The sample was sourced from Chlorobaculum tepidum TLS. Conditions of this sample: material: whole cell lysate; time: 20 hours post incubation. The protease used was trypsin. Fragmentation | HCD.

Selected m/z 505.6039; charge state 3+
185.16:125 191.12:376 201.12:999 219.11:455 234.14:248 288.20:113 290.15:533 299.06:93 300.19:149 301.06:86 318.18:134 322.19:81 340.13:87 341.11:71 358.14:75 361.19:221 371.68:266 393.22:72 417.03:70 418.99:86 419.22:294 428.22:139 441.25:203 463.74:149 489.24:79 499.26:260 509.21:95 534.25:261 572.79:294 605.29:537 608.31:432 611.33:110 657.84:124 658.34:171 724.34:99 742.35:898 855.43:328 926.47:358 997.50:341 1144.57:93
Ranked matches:
1. SLVAFAALHADGQSK [0.99]
Calculated mass: 1513.7889 Da; Precursor mass error: +0.6 ppm; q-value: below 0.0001; Organism: Chlorobaculum tepidum; Observed mass: 1513.790 Da
Fragment assignments: [(201.12, "b2"), (742.35, "y7"), (605.29, "y6"), (290.15, "internal-AFA"), (219.11, "internal-AF"), (608.31, "y12^2"), (191.12, "internal-AF-CO"), (926.47, "y9"), (997.50, "y10"), (855.43, "y8"), (419.22, "y4"), (572.79, "y11^2"), (371.68, "y7^2"), (534.25, "y5"), (499.26, "y10^2"), (234.14, "y2"), (361.19, "internal-AFAA"), (658.34, "y13^2 iso1"), (300.19, "b3"), (463.74, "y9^2"), (428.22, "y8^2"), (318.18, "internal-VAF"), (657.84, "y13^2"), (724.34, "y7-H2O"), (1144.57, "y11"), (322.19, "internal-ALH"), (393.22, "internal-AALH")]